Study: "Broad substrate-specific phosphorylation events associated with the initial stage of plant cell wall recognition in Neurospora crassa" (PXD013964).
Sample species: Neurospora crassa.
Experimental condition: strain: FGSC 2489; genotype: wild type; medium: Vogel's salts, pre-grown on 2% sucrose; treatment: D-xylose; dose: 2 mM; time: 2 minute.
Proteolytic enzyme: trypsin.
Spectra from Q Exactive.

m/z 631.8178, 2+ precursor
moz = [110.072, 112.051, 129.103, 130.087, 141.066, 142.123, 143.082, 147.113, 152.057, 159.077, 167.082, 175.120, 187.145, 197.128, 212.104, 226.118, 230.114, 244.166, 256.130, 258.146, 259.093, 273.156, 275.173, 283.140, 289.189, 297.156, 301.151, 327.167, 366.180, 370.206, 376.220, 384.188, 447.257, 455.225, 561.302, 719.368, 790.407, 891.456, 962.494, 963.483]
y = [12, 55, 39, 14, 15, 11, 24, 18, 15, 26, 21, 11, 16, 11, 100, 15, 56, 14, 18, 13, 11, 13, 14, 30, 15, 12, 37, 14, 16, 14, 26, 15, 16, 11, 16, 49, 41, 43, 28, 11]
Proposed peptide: ASAAATASANASAAK (99%)
PTMs: none
Monoisotopic mass: 1261.6262 Da
Mass error: -4.1 ppm
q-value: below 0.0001
Source protein: RRM domain-containing protein (NCU03435, Q1K5B7)
Residues: 373-387
Organism: Neurospora crassa
Observed mass: 1261.621 Da
Peak annotations:
  129.103 y1-18
  130.087 y1-17
  141.066 b2-18
  143.082 AA internal
  147.113 y1
  159.077 b2
  212.104 b3-18
  230.114 b3
  273.156 a4
  283.140 b4-18
  289.189 y3
  301.151 b4
  376.220 y4
  447.257 y5
  455.225 b6-18
  561.302 y6
  719.368 y8
  790.407 y9
  891.456 y10
  962.494 y11